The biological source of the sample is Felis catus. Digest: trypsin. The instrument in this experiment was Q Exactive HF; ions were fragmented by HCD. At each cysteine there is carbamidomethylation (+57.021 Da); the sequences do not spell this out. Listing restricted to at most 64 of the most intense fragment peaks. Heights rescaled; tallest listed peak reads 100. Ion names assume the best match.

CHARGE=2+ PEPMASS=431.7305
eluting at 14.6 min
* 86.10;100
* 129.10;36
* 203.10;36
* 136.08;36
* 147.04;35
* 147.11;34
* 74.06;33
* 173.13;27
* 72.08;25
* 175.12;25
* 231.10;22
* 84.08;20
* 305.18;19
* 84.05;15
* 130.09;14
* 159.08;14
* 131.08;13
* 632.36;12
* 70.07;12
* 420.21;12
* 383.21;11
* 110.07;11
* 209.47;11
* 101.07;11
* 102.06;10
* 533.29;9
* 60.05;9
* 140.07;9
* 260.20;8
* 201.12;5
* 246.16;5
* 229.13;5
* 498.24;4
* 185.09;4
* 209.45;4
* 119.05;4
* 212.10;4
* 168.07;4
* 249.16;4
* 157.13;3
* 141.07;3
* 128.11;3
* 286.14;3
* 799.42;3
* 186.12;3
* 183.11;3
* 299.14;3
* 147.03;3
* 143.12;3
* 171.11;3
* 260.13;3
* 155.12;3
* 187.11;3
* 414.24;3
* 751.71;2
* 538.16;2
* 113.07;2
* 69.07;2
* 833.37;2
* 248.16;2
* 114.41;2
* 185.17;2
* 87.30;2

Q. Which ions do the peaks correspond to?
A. y1 +K at 147.11, y2 +T at 248.16, y3 +G at 305.18, y4 +D at 420.21, y5 +L at 533.29, y6 +V at 632.36, b2 +TE at 231.10, y1-H2O at 129.10, y1-NH3 at 130.09, a1 at 74.06, a2 at 203.10, internal-GT-CO at 131.08, internal-GT-H2O at 141.07, internal-GT at 159.08, internal-LDG at 286.14, imm(V) at 72.08, imm(E-H2O) at 84.05, imm(K-NH3) at 84.08, imm(L/I) at 86.10, imm(E) at 102.06

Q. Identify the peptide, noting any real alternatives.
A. TEVLDGTK
ID confidence: almost certain, 99%
Competing matches: none found

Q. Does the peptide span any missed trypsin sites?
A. None were missed.

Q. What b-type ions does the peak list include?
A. b2.

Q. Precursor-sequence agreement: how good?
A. Compared with the calculated m/z (431.7295), the error amounts to +2.4 ppm.